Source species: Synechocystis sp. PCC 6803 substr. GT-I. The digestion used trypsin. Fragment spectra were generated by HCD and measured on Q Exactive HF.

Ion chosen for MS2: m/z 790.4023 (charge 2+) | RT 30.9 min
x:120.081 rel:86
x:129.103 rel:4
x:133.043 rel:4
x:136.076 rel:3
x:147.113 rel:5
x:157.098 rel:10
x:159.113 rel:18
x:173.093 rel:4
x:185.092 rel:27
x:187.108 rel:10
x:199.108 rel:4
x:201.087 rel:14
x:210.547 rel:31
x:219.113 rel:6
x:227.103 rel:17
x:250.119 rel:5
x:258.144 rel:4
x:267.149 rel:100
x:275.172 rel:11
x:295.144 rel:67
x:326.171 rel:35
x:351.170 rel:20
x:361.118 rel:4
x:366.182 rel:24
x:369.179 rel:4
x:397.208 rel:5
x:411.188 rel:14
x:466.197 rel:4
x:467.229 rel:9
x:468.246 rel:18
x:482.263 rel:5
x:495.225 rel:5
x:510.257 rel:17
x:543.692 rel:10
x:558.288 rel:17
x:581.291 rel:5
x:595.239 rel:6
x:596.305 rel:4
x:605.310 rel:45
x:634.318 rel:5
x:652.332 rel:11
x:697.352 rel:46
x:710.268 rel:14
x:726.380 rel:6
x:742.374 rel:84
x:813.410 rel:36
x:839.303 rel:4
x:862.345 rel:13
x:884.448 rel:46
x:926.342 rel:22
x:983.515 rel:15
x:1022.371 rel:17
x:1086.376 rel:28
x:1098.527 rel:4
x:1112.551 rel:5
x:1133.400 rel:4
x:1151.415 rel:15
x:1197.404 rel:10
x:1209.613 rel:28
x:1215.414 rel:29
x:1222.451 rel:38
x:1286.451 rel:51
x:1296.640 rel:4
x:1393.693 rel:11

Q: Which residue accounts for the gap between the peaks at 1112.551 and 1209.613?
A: For a gap of 97.062, the match is proline (P), with residue mass 97.053.

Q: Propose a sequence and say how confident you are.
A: SVPSPEVAAPSPADQK, probability 0.99

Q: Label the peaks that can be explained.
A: y1-H2O = 129.10, y1 = 147.11, a2 = 159.11, b2 = 187.11, y2-NH3 = 258.14, y2 = 275.17, int PEV = 326.17, int PEVA = 397.21, int PSPE = 411.19, b5 = 468.25, int PSPEV = 510.26, y5 = 558.29, int PSPEVA = 581.29, y12-H2O++ = 596.31, y12++ = 605.31, y14++ = 697.35, y7 = 742.37, y8 = 813.41, y9 = 884.45, y10 = 983.52, y11 = 1112.55, y12 = 1209.61, y13 = 1296.64, y14 = 1393.69